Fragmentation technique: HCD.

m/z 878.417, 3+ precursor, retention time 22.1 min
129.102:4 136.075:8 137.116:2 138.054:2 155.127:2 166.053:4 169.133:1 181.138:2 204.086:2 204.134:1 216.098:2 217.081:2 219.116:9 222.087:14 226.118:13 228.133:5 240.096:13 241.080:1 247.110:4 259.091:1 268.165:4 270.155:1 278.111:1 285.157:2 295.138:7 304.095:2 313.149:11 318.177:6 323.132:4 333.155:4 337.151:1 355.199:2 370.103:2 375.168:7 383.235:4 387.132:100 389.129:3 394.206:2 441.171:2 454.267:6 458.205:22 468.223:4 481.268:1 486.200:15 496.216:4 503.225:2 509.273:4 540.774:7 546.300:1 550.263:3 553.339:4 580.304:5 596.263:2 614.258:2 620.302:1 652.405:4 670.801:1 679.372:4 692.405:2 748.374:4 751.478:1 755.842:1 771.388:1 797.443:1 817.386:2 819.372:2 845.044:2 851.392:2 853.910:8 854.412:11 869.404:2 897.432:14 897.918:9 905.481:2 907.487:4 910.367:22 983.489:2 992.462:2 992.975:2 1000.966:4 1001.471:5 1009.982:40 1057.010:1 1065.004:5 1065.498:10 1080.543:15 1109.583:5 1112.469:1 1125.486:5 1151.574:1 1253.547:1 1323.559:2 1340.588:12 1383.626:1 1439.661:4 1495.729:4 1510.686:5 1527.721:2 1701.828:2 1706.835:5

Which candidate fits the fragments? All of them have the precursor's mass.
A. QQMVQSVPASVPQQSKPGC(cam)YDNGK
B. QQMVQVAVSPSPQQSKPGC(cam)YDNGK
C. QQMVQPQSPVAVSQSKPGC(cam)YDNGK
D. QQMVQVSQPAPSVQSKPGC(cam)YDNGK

Choice C, QQMVQPQSPVAVSQSKPGC(cam)YDNGK. In terms of matched b and y ions, the counts are 7 for A, 7 for B, 15 for C and 8 for D.

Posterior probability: 0.99
Explained peaks: 129.10: y1-18 | 136.08: immonium Y | 204.13: y2 | 240.10: b2-17 | 268.17: PVA internal | 295.14: PQS-18 internal | 313.15: PQS internal | 318.18: y3 | 355.20: SPVA internal | 454.27: PVAVS internal | 509.27: PQSPV internal | 580.30: PQSPVA internal | 596.26: y5 | 670.80: y12^2 | 755.84: y14^2 | 853.91: y16^2 | 854.41: y16^2 isotope | 897.43: y17^2 | 910.37: y8 | 1000.97: y19-18^2 | 1001.47: y19-17^2 | 1009.98: y19^2 | 1065.00: y20-18^2 | 1065.50: y20-17^2 | 1125.49: y10 | 1253.55: y11 | 1323.56: y12-17 | 1340.59: y12 | 1439.66: y13 | 1510.69: y14 | 1706.84: y16